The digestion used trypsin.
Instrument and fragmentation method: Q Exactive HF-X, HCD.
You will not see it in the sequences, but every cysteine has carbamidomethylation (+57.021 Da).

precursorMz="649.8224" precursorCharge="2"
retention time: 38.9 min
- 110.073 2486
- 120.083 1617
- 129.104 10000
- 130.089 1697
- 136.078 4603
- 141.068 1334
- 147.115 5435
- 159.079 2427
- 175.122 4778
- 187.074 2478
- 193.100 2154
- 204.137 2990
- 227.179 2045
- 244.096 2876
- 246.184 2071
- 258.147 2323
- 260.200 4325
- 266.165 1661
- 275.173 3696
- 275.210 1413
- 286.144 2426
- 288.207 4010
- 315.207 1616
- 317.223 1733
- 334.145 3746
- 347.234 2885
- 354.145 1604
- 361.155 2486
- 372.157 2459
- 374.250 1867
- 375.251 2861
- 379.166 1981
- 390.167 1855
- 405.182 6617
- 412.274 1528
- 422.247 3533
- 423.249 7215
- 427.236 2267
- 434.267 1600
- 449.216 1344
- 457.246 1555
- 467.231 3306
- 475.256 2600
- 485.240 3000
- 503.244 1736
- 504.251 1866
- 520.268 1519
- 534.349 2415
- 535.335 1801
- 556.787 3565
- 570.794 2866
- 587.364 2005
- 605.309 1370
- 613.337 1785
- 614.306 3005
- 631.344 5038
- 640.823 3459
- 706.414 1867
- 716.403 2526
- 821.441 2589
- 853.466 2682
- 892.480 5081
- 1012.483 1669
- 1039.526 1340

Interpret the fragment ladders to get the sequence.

Given a precursor m/z of 649.8224 and a charge of 2+, the neutral mass equals 1297.630 Da.

y ions, from the C-terminus, starting at water plus a proton (19.018):
y1 147.115: +128.097 = K
y2 275.210: +128.095 = K
y3 412.274: +137.064 = H
y5 706.414: +294.140 = perhaps F + F
y6 821.441: +115.027 = D
y7 892.480: +71.039 = A
From the end of the y ladder to the whole peptide (MH+): 406.16 = a gap that this step does not resolve

b ladder, read from the N-terminal end, beginning with a proton (1.007):
b? 187.074: +186.067 = tentatively W, or A + D, or E + G, order unknown
b? 244.096: +57.022 = G

Across the two ladders, b 244.096 to the complement of y 892.480: 163.07 = Y

Reading, N- to C-terminus: [186.067]GYAD[294.140]HKK (unresolved stretches are given as masses).

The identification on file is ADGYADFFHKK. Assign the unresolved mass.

AD weighs 186.064, for the gap of 186.067.
FF weighs 294.137, for the gap of 294.140.
The peptide's calculated mass is 1297.609 Da.

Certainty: 0.99
Labelled peaks: 147.115 is y1, 275.210 is y2, 412.274 is y3, 706.414 is y5, 821.441 is y6, 892.480 is y7, 556.787 is y9²⁺, 614.306 is y10²⁺, 187.074 is b2, 244.096 is b3, 129.104 is y1-H2O, 130.089 is y1-NH3, 159.079 is a2, 334.145 is internal ADF, 110.073 is imm H, 120.083 is imm F, 136.078 is imm Y